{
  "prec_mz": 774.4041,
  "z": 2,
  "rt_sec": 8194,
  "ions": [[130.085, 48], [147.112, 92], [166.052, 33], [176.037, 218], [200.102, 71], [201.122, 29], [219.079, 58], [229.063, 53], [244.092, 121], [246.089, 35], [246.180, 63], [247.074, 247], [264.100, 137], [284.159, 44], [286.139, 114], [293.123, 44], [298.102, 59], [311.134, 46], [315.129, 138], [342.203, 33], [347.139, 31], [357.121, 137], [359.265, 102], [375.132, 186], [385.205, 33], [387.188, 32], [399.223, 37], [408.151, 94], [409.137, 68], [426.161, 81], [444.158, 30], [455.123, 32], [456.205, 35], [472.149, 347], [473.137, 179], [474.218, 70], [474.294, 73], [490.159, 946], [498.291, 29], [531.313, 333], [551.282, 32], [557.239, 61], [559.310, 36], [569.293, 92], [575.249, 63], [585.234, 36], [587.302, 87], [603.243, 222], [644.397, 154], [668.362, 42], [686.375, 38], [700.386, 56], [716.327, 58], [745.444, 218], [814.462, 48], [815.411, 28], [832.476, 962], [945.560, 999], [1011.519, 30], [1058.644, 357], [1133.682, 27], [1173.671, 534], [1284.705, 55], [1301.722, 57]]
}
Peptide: (+27.99)-M(+15.99)AQDIISTIGDLVK - 80%
Precursor neutral mass: 1546.794 Da
Annotation:
  130.09 y1-17
  147.11 y1
  176.04 b1
  200.10 internal AQ
  201.12 internal IS
  219.08 a2
  229.06 b2-18
  244.09 internal QD
  246.18 y2
  247.07 b2
  286.14 internal IGD
  311.13 b3-64
  315.13 internal AQD
  342.20 internal DII
  347.14 a3
  357.12 b3-18
  359.27 y3
  375.13 b3
  385.21 internal GDLV
  387.19 internal TIGD
  399.22 internal IGDL
  426.16 b4-64
  472.15 b4-18
  473.14 b4-17
  474.29 y4
  490.16 b4
  531.31 y5
  575.25 a5
  585.23 b5-18
  603.24 b5
  644.40 y6
  716.33 b6
  745.44 y7
  814.46 y8-18
  832.48 y8
  945.56 y9
  1058.64 y10
  1173.67 y11
  1284.71 y12-17
  1301.72 y12

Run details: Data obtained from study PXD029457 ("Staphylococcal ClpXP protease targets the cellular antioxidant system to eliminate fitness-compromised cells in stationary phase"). Species sampled: Staphylococcus aureus. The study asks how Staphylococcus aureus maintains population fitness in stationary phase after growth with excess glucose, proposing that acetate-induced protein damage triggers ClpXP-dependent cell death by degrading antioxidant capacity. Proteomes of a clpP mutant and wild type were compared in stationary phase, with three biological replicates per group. Cleaved with trypsin. Recorded on Orbitrap Fusion Lumos.